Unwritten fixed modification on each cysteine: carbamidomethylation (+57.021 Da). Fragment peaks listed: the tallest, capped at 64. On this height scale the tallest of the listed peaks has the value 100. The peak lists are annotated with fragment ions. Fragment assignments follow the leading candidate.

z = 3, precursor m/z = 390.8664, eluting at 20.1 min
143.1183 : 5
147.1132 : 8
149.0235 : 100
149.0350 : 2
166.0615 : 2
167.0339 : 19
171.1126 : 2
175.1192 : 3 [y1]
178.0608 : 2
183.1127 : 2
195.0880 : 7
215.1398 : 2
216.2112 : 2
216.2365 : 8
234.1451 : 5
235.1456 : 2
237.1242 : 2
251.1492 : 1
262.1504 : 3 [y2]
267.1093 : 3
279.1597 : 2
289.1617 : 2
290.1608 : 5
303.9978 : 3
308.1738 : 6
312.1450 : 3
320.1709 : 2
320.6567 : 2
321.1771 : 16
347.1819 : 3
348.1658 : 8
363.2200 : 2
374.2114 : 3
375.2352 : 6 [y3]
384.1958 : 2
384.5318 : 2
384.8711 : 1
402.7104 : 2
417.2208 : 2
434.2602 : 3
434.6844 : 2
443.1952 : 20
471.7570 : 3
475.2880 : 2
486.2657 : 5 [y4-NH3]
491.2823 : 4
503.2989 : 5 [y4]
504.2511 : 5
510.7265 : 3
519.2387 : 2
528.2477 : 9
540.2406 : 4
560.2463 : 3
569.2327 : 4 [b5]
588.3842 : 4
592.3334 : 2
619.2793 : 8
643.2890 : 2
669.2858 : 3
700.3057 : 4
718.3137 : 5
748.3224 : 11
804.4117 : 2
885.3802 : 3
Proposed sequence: STHENVQLSR, fairly confident
Elemental formula: C47H79N17O18 | Calculated monoisotopic mass: 1169.5789 Da | Mass error: -1.3 ppm | Intensity explained: 7% | Cleavages seen: 5 of 9 | From protein: Membrane bound O-acyltransferase domain containing 2 (MBOAT2, A0AAA9TVQ6) | Taxon: Bos taurus | Neutral mass: 1169.577 Da
Another precursor seems to contribute: LGIHEDSQNR [z=3] - b2 171.1126, y2 289.1617, y3 417.2208, y4 504.2511, y5 619.2793, y6 748.3224, y7 885.3802

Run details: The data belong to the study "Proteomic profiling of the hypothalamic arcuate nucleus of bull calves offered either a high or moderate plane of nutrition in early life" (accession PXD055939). Organism(s): Bos taurus. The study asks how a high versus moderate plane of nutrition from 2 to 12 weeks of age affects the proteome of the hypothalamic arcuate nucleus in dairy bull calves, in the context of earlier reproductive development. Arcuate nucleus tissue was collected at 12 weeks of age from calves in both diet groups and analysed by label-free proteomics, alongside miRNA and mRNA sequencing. The sample: material: hypothalamic arcuate nucleus. Digest: trypsin. Recorded with HCD fragmentation (instrument: Q Exactive HF).